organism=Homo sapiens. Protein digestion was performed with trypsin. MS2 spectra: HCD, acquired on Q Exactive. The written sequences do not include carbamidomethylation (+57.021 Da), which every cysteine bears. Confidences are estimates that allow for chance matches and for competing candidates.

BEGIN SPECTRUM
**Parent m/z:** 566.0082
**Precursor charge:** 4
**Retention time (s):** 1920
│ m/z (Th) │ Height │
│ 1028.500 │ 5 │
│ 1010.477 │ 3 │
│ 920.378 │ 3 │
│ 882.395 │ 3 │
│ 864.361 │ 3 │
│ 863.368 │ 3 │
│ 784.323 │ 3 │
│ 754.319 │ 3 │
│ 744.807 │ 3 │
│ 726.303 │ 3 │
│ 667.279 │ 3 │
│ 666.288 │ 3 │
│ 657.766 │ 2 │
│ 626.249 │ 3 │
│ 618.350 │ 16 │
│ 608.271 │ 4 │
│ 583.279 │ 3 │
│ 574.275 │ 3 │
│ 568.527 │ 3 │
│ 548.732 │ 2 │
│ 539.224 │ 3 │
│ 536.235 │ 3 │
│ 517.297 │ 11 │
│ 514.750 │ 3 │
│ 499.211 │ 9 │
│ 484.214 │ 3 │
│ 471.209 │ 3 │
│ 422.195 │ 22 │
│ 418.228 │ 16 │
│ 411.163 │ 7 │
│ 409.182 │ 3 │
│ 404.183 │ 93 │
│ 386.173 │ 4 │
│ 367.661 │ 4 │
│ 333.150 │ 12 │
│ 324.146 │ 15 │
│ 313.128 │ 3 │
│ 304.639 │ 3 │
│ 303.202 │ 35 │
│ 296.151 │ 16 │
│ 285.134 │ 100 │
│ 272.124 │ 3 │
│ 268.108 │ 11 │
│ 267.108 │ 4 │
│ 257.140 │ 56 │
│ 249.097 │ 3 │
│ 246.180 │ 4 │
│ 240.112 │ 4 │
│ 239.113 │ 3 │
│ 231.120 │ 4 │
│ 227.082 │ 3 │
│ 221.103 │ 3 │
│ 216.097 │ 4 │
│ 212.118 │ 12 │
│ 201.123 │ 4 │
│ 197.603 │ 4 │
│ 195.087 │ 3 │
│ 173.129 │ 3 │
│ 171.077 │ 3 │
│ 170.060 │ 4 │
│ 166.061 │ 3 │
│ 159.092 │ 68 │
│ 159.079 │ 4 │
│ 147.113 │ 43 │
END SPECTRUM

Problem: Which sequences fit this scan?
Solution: HFHWGSTNEHGSEHTVDGVK (99%)

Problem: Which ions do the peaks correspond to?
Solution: 285.134 [b2] | 404.183 [b3-H2O] | 159.092 [imm W] | 257.140 [a2] | 147.113 [y1] | 303.202 [y3] | 422.195 [b3] | 418.228 [y4] | 618.350 [y6] | 324.146 [b5-H2O++] | 333.150 [b5++] | 517.297 [y5] | 411.163 [internal EHGS] | 1028.500 [y10] | 608.271 [b4] | 201.123 [internal TV] | 246.180 [y2] | 267.108 [internal EH] | 367.661 [b6-H2O++] | 216.097 [internal TN] | 221.103 [internal HT-H2O] | 249.097 [internal EH-H2O] | 484.214 [b8++] | 173.129 [internal TV-CO] | 583.279 [y11++] | 574.275 [y11-H2O++] | 1010.477 [y10-H2O] | 195.087 [internal HG] | 239.113 [internal HT] | 272.124 [internal VDG] | 514.750 [y10++] | 304.639 [b4++] | 744.807 [b13-H2O++] | 548.732 [b9++]

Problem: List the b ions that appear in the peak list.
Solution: b2, b3, b4, b5, b8 and b9.